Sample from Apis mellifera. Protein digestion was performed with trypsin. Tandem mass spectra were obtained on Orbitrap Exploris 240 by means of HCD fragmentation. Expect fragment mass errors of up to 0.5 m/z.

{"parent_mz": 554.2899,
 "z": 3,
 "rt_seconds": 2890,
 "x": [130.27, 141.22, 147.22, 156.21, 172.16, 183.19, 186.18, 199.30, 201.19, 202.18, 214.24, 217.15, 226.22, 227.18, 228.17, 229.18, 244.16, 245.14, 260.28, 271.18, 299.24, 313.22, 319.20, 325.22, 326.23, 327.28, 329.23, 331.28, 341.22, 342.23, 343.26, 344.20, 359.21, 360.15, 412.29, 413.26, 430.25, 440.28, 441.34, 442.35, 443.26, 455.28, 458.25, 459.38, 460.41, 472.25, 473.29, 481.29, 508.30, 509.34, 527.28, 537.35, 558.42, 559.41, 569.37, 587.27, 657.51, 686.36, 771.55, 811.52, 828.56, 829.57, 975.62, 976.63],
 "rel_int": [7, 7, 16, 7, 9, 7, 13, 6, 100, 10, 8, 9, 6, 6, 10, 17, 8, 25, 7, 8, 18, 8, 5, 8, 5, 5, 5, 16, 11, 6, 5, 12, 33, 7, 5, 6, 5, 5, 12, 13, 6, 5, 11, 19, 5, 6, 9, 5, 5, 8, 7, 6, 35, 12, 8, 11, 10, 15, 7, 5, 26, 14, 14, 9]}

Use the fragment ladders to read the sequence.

The neutral mass of the precursor (m/z 554.2899, 3+) is 1659.848 Da.

y series from the C-terminal end, starting value H2O + H+ (19.018):
y1 147.22: +128.20 = K/Q
y2 260.28: +113.06 = L/I
y3 331.28: +71.00 = A
y4 459.38: +128.10 = K/Q
y5 558.42: +99.04 = V
y6 657.51: +99.09 = V
y7 771.55: +114.04 = N
y8 828.56: +57.01 = G
y9 975.62: +147.06 = F
Whole peptide (MH+) minus the last y ion: 685.24 = an unread stretch

b series from the N-terminal end, starting value H+ (1.007):
b2 229.18: +228.17 = a gap that may be D + L/I, or E + V, or M + P, or N + N (this step gives no order)
b3 344.20: +115.02 = D
b4 473.29: +129.09 = E
b5 587.27: +113.98 = N
b6 686.36: +99.09 = V

Partial sequence: <228.17>DENVFGNVV(K/Q)AL(K/Q). Any L could be I.

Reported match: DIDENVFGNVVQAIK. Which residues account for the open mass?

Gap 228.17 -> DI (228.111)
The peptide's calculated mass is 1659.847 Da.

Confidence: 99%
Matched peaks: 147.22: y1; 260.28: y2; 331.28: y3; 459.38: y4; 558.42: y5; 657.51: y6; 329.23: y6++; 771.55: y7; 828.56: y8; 975.62: y9; 229.18: b2; 344.20: b3; 473.29: b4; 587.27: b5; 686.36: b6; 441.34: y4-H2O; 442.35: y4-NH3; 811.52: y8-NH3; 455.28: b4-H2O; 569.37: b5-H2O; 201.19: a2; 460.41: y4 iso1; 559.41: y5 iso1; 829.57: y8 iso1; 976.63: y9 iso1